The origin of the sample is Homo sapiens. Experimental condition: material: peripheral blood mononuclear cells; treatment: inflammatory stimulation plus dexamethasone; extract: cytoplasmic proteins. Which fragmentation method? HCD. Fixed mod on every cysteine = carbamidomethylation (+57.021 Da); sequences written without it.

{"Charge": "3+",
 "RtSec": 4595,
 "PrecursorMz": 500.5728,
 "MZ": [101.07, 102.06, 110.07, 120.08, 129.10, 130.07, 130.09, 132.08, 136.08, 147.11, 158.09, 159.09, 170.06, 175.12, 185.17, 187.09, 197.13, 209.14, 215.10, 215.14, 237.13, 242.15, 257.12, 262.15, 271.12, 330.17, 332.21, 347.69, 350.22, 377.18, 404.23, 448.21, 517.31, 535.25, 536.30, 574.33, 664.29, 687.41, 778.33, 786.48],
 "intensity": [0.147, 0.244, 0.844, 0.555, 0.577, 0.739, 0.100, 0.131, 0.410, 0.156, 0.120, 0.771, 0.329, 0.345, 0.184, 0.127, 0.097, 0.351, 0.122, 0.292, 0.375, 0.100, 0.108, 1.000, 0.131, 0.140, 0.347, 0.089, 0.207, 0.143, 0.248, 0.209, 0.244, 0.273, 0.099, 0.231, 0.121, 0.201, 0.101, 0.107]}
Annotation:
175.12 y1
262.15 y2
377.18 y3
448.21 y4
535.25 y5
664.29 y6
778.33 y7
237.13 b2
350.22 b3
536.30 b4
158.09 y1-NH3
332.21 b3-H2O
209.14 a2
102.06 imm E
110.07 imm H
159.09 imm W
Top hit: HVLWWNESADSR
Estimated probability: 0.99
Next best: nothing close
PTMs: none
Theoretical neutral mass: 1498.6953 Da
Explained intensity: 50%
Backbone bonds with an ion: 10 of 11
Measured neutral mass: 1498.697 Da